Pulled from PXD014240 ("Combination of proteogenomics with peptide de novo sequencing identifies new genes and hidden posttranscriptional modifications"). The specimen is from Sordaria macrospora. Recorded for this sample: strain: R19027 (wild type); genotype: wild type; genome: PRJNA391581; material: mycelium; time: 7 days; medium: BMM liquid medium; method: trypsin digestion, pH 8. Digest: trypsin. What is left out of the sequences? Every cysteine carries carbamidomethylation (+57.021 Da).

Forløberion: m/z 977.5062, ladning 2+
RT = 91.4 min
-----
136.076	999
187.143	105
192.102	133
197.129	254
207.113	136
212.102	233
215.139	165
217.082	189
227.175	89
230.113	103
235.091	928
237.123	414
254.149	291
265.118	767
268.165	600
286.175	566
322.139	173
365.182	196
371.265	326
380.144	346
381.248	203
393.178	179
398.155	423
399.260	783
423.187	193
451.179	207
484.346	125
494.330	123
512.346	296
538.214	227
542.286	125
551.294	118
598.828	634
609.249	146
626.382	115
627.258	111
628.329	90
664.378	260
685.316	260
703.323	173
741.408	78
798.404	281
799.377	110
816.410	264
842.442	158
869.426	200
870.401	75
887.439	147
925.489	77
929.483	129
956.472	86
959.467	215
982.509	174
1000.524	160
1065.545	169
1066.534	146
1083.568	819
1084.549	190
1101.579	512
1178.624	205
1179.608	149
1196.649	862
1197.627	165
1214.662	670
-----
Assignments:
  136.076 Y immonium
  187.143 a(2)+
  197.129 b(2)-H2O+
  212.102 internal-ASA-H2O
  215.139 b(2)+
  217.082 y(2)-H2O+
  227.175 internal-LI
  230.113 internal-ASA
  235.091 y(2)+
  237.123 internal-YT-CO
  265.118 internal-YT
  268.165 b(3)-H2O+
  286.175 b(3)+
  322.139 internal-SAY
  371.265 a(4)+
  380.144 y(3)-H2O+
  381.248 b(4)-H2O+
  393.178 internal-ASAY
  398.155 y(3)+
  399.260 b(4)+
  423.187 internal-SAYT
  451.179 y(4)-H2O+
  484.346 a(5)+
  494.330 b(5)-H2O+
  512.346 b(5)+
  538.214 y(5)-H2O+
  609.249 y(6)-H2O+
  626.382 b(6)+
  627.258 y(6)+
  741.408 b(7)+
  925.489 b(9)-H2O+
  982.509 b(10)-H2O+
  1000.524 b(10)+
  1083.568 b(11)-H2O+
  1084.549 b(11)-NH3+
  1101.579 b(11)+
  1196.649 b(12)-H2O+
  1197.627 b(12)-NH3+
  1214.662 b(12)+
Putative peptide: LTALINDTTGTLIASAYTD
Confidence: 99%
Close rivals: none close
PTMs: none
Theoretical neutral mass: 1952.9943 Da
Mass error: +1.8 ppm
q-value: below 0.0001
Source protein: Phosphotransferase (SMACR_05818, A0A8S8ZJH6)
Organism: Sordaria macrospora
Observed mass: 1952.998 Da